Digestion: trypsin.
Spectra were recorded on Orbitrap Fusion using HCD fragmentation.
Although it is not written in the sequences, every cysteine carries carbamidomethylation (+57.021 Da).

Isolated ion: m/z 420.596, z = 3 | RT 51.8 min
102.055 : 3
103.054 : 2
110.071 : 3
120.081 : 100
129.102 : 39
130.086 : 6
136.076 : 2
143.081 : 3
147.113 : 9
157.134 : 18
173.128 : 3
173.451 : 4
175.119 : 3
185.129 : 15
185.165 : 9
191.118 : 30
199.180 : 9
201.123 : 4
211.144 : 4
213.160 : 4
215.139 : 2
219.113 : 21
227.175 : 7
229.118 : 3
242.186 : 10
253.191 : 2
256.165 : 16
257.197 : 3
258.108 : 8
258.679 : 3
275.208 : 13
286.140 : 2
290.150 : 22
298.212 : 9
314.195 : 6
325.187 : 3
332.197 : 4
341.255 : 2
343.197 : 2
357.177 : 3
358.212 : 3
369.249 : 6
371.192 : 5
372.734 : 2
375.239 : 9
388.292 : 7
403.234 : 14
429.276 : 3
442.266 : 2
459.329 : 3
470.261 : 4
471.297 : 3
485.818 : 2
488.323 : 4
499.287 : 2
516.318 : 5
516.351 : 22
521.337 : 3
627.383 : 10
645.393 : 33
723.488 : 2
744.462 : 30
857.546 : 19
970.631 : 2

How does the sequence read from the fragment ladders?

The precursor is at m/z 420.596, its charge is 3+, and its neutral mass is 1258.766 Da.

y series | from C-terminus | start H2O + H+ (19.018):
y1 147.113: +128.095 = K
y2 275.208: +128.095 = K
y3 388.292: +113.084 = L/I
y4 459.329: +71.037 = A
y5 516.351: +57.022 = G
y6 645.393: +129.042 = E
y7 744.462: +99.069 = V
y8 857.546: +113.084 = L/I
y9 970.631: +113.085 = L/I
Between the last y ion and the whole peptide (MH+): 289.14 = a gap (residues unknown)

b ions: N-terminus first, starting mass one proton (1.007):
b2 219.113: +218.106 = possibly A + F (order not shown)
b3 290.150: +71.037 = A
b4 403.234: +113.084 = L/I
b5 516.318: +113.084 = L/I

So far the sequence reads <218.106>ALLVEGALKK, with masses in place of the unread parts. L is written for L/I.

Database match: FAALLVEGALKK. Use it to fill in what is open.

FA weighs 218.106, for the gap of 218.106.
Its calculated mass is 1258.765 Da, and the precursor gives 1258.766.

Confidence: very high
Assigned peaks: 147.11 y1, 275.21 y2, 388.29 y3, 459.33 y4, 516.35 y5, 258.68 y5^2, 645.39 y6, 744.46 y7, 372.73 y7^2, 857.55 y8, 429.28 y8^2, 970.63 y9, 485.82 y9^2, 521.34 y10^2, 219.11 b2, 290.15 b3, 403.23 b4, 516.32 b5, 129.10 y1-18, 130.09 y1-17, 257.20 y2-18, 627.38 y6-18, 314.20 y6-18^2, 191.12 a2, 375.24 a4, 488.32 a5, 143.08 internal-AA, 157.13 internal-AL-28, 185.13 internal-AL, 185.17 internal-LV-28, 199.18 internal-LL-28, 201.12 internal-VE-28, 213.16 internal-LV, 227.18 internal-LL, 229.12 internal-VE, 242.19 internal-LK, 256.17 internal-AAL, 258.11 internal-EGA, 286.14 internal-VEG, 298.21 internal-ALL, 357.18 internal-VEGA, 369.25 internal-AALL, 371.19 internal-EGAL, 102.06 Imm-E, 120.08 Imm-F